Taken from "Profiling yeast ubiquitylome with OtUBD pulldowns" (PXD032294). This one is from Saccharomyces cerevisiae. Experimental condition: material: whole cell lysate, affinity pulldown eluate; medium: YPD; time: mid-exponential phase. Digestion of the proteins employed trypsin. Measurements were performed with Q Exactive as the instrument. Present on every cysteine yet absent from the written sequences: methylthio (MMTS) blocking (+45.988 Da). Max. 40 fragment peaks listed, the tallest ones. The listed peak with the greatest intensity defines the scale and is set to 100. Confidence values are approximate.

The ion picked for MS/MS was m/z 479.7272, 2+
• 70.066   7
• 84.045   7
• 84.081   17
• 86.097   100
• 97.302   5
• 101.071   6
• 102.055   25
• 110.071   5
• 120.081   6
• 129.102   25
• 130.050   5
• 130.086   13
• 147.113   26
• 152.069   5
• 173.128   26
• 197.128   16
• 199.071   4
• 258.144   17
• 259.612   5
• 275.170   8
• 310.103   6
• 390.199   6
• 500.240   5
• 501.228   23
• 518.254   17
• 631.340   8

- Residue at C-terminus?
  Residue: lysine (K).

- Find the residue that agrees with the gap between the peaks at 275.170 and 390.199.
  The match is aspartate (D): gap 115.029, residue mass 115.027.

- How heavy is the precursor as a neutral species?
  Multiplying (m/z − 1.00728) by 2 gives a neutral mass of 957.440 Da.

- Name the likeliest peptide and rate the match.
  [-17.0265]-QSEIQDQK 99%

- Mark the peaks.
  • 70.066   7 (?)
• 84.045   7 (a1+)
• 84.081   17 (imm K-NH3)
• 86.097   100 (imm L/I)
• 97.302   5 (?)
• 101.071   6 (imm Q)
• 102.055   25 (imm E)
• 110.071   5 (?)
• 120.081   6 (?)
• 129.102   25 (y1-H2O+)
• 130.050   5 (?)
• 130.086   13 (y1-NH3+)
• 147.113   26 (y1+)
• 152.069   5 (?)
• 173.128   26 (?)
• 197.128   16 (?)
• 199.071   4 (b2+)
• 258.144   17 (y2-NH3+)
• 259.612   5 (?)
• 275.170   8 (y2+)
• 310.103   6 (b3-H2O+)
• 390.199   6 (y3+)
• 500.240   5 (y4-H2O+)
• 501.228   23 (y4-NH3+)
• 518.254   17 (y4+)
• 631.340   8 (y5+)

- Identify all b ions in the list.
  b2.

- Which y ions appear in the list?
  y1, y2, y3, y4 and y5.